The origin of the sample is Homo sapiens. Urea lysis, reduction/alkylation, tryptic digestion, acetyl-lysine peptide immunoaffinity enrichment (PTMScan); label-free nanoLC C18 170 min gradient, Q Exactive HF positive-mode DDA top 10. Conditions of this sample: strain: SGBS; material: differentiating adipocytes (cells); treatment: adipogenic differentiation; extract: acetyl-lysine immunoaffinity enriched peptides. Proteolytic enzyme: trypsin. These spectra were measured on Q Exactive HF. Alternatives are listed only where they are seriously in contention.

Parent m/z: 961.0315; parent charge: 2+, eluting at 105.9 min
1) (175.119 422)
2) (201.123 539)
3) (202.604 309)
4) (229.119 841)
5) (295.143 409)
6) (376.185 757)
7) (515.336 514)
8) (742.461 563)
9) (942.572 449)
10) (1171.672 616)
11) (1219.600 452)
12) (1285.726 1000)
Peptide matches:
1. EVFFINTQSIVQLVQR (confidence 0.99)
Modified residues: none; Theoretical neutral mass: 1920.0469 Da; Precursor mass error: +0.8 ppm; Explained intensity: 89%; Bonds covered: 8 of 15; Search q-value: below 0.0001; Taxon: Homo sapiens; Neutral mass: 1920.048 Da
Interpreted peaks: 1285.726 y11; 229.119 b2; 376.185 b3; 1171.672 y10; 742.461 y6; 201.123 a2; 515.336 y4; 942.572 y8; 175.119 y1; 295.143 internal FF